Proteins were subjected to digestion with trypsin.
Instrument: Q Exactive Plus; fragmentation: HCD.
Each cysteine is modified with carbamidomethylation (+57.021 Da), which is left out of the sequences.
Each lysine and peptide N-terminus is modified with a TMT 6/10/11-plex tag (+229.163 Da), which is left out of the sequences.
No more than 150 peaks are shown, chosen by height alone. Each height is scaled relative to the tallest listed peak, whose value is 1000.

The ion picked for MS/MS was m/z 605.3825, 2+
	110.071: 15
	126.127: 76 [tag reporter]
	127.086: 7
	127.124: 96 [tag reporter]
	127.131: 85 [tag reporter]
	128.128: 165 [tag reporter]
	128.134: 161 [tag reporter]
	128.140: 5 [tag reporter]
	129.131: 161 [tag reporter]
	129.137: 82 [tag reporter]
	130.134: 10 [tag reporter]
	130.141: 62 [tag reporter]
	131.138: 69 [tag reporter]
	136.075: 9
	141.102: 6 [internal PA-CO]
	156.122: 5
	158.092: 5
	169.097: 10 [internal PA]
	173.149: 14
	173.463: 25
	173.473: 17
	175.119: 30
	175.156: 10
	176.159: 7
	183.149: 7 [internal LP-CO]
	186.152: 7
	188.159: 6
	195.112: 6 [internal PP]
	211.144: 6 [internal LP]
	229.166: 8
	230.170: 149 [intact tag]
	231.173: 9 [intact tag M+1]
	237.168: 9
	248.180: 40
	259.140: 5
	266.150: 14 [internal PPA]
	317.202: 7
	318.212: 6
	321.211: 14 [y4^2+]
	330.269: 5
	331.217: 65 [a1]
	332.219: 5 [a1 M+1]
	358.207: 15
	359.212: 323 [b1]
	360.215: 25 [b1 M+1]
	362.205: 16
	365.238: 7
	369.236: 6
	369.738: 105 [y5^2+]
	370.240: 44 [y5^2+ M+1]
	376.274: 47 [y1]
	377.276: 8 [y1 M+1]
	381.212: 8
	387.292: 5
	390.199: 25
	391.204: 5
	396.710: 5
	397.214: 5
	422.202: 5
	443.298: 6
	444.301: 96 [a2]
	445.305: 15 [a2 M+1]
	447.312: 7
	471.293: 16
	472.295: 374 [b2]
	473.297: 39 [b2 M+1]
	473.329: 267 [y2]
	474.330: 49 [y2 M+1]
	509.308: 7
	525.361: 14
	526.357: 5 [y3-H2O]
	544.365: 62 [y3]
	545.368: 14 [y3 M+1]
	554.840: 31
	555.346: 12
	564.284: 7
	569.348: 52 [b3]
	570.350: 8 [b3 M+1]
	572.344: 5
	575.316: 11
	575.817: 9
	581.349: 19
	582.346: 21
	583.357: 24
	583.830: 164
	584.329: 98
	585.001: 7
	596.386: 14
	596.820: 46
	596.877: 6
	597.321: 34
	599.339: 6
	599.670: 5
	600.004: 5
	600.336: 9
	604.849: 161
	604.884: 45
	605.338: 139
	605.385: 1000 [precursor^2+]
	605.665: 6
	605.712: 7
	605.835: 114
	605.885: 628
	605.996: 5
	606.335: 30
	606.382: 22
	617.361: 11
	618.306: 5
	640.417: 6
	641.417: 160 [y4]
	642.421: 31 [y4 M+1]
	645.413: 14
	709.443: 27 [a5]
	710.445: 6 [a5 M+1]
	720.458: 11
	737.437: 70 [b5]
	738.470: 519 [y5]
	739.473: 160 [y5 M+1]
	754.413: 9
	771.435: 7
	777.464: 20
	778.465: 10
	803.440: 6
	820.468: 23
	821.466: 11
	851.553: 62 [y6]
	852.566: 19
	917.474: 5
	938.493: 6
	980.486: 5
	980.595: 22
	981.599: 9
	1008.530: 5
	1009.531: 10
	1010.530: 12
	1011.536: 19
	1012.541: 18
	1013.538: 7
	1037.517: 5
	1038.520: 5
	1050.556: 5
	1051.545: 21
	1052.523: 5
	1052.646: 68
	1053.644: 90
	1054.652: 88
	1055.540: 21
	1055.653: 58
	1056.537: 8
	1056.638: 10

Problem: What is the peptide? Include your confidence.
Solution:
1. ELPPAPK | 0.99

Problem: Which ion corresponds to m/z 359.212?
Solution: At m/z 359.212: b1, corresponding to the first residue (E), charge 1+.

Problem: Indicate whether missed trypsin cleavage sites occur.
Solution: The peptide contains none.

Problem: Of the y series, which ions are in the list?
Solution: y1, y2, y3, y4, y5 and y6.

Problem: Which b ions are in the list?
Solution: b1, b2, b3 and b5.